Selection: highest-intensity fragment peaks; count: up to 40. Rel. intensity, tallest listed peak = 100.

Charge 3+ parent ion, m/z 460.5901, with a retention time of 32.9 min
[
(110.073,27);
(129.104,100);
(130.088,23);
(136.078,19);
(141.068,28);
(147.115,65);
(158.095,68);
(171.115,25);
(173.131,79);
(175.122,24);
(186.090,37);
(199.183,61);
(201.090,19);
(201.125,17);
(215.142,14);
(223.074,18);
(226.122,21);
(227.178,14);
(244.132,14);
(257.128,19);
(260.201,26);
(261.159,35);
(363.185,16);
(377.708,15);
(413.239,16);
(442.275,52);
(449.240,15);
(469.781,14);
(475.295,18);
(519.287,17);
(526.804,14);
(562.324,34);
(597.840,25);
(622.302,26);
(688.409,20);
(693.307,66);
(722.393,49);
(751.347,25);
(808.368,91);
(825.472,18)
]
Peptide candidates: {"NAAANLHNVTINK": "99%"}
Elemental formula: C58H98N20O19 | Share of listed intensity explained: 43% | Bond coverage: 9 of 12 | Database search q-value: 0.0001 | Taxon: Leuconostoc gasicomitatum | Precursor neutral mass: 1378.748 Da
Fragment annotation:
* 147.115 = y1
* 261.159 = y2
* 475.295 = y4
* 688.409 = y6
* 825.472 = y7
* 413.239 = y7++
* 469.781 = y8++
* 526.804 = y9++
* 562.324 = y10++
* 597.840 = y11++
* 186.090 = b2
* 257.128 = b3
* 129.104 = y1-H2O
* 130.088 = y1-NH3
* 244.132 = y2-NH3
* 158.095 = a2
* 110.073 = imm. H

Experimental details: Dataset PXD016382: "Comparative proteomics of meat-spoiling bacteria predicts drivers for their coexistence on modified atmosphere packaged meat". Sample conditions: material: bacterial cells; medium: meat simulation medium; time: exponential growth phase. Proteolysis was carried out with trypsin. Measured on Q Exactive HF-X (HCD).